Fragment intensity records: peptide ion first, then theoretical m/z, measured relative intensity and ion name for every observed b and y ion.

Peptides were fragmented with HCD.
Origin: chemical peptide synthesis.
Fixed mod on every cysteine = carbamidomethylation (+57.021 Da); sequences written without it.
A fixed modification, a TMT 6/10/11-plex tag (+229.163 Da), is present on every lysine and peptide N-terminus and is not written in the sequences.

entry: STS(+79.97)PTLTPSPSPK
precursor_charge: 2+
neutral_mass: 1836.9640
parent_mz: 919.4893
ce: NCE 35
masses: [317.2022, 376.2757, 418.2499, 473.3285, 560.3605, 657.4133, 744.4453, 841.4981, 942.5458, 1055.6299, 1156.6775, 1253.7302]
heights: [20, 24, 13, 100, 7, 54, 10, 66, 16, 6, 3, 16]
label: ["b1", "y1", "b2", "y2", "y3", "y4", "y5", "y6", "y7", "y8", "y9", "y10"]

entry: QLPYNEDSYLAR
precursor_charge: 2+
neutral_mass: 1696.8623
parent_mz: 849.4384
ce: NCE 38
masses: [175.1190, 246.1561, 358.2288, 359.2401, 471.3128, 522.3035, 568.3656, 609.3355, 724.3624, 731.4290, 845.4719, 853.4050, 967.4479, 974.5145, 1089.5414, 1130.5112, 1176.5735, 1227.5641, 1339.6367, 1340.6481, 1523.7579]
heights: [24, 5, 100, 10, 48, 4, 2, 46, 7, 6, 4, 2, 3, 2, 5, 3, 4, 23, 1, 7, 1]
label: ["y1", "y2", "b1", "y3", "b2", "y4", "b3", "y5", "y6", "b4", "b5", "y7", "y8", "b6", "b7", "y9", "b8", "y10", "b9", "y11", "b11"]

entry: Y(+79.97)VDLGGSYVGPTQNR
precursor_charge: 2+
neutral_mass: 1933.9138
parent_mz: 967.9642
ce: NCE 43
masses: [175.1190, 289.1619, 417.2205, 473.1999, 518.2681, 572.2683, 615.3209, 672.3423, 687.2952, 771.4108, 800.3793, 857.4008, 914.4222, 934.4741, 1001.4542, 1078.5276, 1135.5491, 1164.5176, 1248.6332, 1363.6600, 1462.7285]
heights: [61, 13, 11, 92, 6, 16, 25, 33, 100, 13, 18, 12, 9, 10, 4, 5, 21, 4, 34, 7, 7]
label: ["y1", "y2", "y3", "b1", "y4", "b2", "y5", "y6", "b3", "y7", "b4", "b5", "b6", "y8", "b7", "y10", "y11", "b8", "y12", "y13", "y14"]

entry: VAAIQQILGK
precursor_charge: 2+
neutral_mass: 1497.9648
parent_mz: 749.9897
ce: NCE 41
masses: [329.2386, 376.2757, 400.2757, 433.2972, 471.3128, 546.3813, 584.3969, 659.4653, 712.4555, 787.5239, 840.5141, 915.5825, 953.5981, 1028.6665, 1066.6823, 1099.7036, 1123.7036, 1170.7407]
heights: [58, 24, 67, 57, 100, 51, 44, 24, 35, 14, 37, 15, 14, 7, 5, 6, 2, 9]
label: ["b1", "y1", "b2", "y2", "b3", "y3", "b4", "y4", "b5", "y5", "b6", "y6", "b7", "y7", "b8", "y8", "b9", "y9"]

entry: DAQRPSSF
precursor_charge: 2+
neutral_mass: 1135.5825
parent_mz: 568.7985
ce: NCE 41
masses: [166.0863, 253.1183, 345.1971, 350.7006, 399.2270, 416.2343, 437.2031, 442.7430, 486.2590, 544.2928, 593.3042, 700.3940, 792.3999]
heights: [24, 14, 44, 25, 4, 45, 25, 8, 13, 54, 7, 6, 100]
label: ["y1", "y2", "b1", "b4²⁺", "b5²⁺", "b2", "y4", "b6²⁺", "b7²⁺", "b3", "y5", "b4", "y7"]

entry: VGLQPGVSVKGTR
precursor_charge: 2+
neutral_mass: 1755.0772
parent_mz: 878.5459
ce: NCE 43
masses: [175.1190, 276.1666, 329.2386, 333.1881, 386.2601, 499.3441, 565.3481, 627.4027, 690.4460, 781.4769, 789.5144, 876.5464, 880.5453, 975.6149, 1032.6364, 1129.6891, 1257.7477, 1427.8531]
heights: [23, 4, 55, 9, 100, 63, 8, 45, 9, 5, 5, 10, 6, 4, 8, 46, 4, 11]
label: ["y1", "y2", "b1", "y3", "b2", "b3", "y9²⁺", "b4", "y4", "b6", "y5", "y6", "b7", "y7", "y8", "y9", "y10", "y12"]

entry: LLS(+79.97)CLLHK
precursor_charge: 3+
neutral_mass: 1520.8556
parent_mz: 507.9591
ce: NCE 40
masses: [257.1710, 313.7130, 343.2543, 370.2550, 376.2757, 450.2704, 456.3383, 513.3347, 626.4187, 739.5027]
heights: [96, 11, 16, 1, 91, 1, 8, 100, 20, 1]
label: ["y2²⁺", "y3²⁺", "b1", "y4²⁺", "y1", "y5²⁺", "b2", "y2", "y3", "y4"]

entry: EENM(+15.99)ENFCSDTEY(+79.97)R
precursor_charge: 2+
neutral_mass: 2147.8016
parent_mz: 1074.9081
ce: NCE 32
masses: [175.1190, 359.2128, 418.1486, 488.2554, 547.1912, 602.2983, 648.2389, 749.3337, 763.2658, 850.2979, 878.3763, 992.4193, 1010.3285, 1139.4877, 1157.3970, 1271.4398, 1400.4824, 1501.5773, 1731.6676]
heights: [35, 36, 48, 34, 6, 19, 100, 9, 7, 15, 8, 7, 8, 12, 10, 17, 9, 16, 8]
label: ["y1", "b1", "y2", "b2", "y3", "b3", "y4", "b4", "y5", "y6", "b5", "b6", "y7", "b7", "y8", "y9", "y10", "b10", "b12"]

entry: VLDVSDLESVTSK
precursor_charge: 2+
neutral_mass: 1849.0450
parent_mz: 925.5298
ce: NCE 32
masses: [329.2386, 376.2757, 442.3227, 463.3078, 557.3496, 564.3555, 656.4180, 663.4238, 743.4501, 750.4559, 858.4770, 879.4985, 971.5611, 992.5825, 1100.6036, 1107.6095, 1187.6357, 1194.6415, 1286.7041, 1293.7100, 1387.7518, 1408.7368, 1474.7838, 1521.8209]
heights: [53, 23, 28, 26, 100, 41, 29, 11, 12, 37, 58, 23, 15, 44, 25, 14, 13, 36, 11, 45, 8, 22, 3, 34]
label: ["b1", "y1", "b2", "y2", "b3", "y3", "b4", "y4", "b5", "y5", "b6", "y6", "b7", "y7", "b8", "y8", "b9", "y9", "b10", "y10", "b11", "y11", "b12", "y12"]

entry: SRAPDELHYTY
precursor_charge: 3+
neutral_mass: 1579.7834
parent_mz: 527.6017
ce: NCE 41
masses: [182.0812, 237.1553, 283.1288, 317.2022, 378.7137, 443.2350, 473.3033, 499.7770, 544.3405, 568.3065, 756.4202, 885.4628, 998.5468]
heights: [12, 4, 8, 1, 51, 100, 3, 44, 2, 18, 21, 37, 19]
label: ["y1", "b2²⁺", "y2", "b1", "b5²⁺", "b6²⁺", "b2", "b7²⁺", "b3", "b8²⁺", "b5", "b6", "b7"]

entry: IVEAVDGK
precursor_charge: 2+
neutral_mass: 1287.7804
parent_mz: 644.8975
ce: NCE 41
masses: [343.2543, 376.2757, 433.2972, 442.3227, 548.3242, 571.3653, 642.4024, 647.3926, 718.4297, 741.4708, 847.4723, 856.4977, 913.5192, 946.5406]
heights: [66, 18, 100, 31, 27, 47, 39, 15, 19, 15, 18, 29, 3, 27]
label: ["b1", "y1", "y2", "b2", "y3", "b3", "b4", "y4", "y5", "b5", "y6", "b6", "b7", "y7"]

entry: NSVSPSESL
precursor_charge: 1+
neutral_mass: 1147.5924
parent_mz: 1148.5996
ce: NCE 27
masses: [344.2131, 431.2452, 530.3136, 532.2613, 617.3456, 619.2933, 801.4304, 805.3938, 930.4730, 1017.5050]
heights: [14, 18, 59, 10, 100, 9, 9, 1, 35, 18]
label: ["b1", "b2", "b3", "y5", "b4", "y6", "b6", "y8", "b7", "b8"]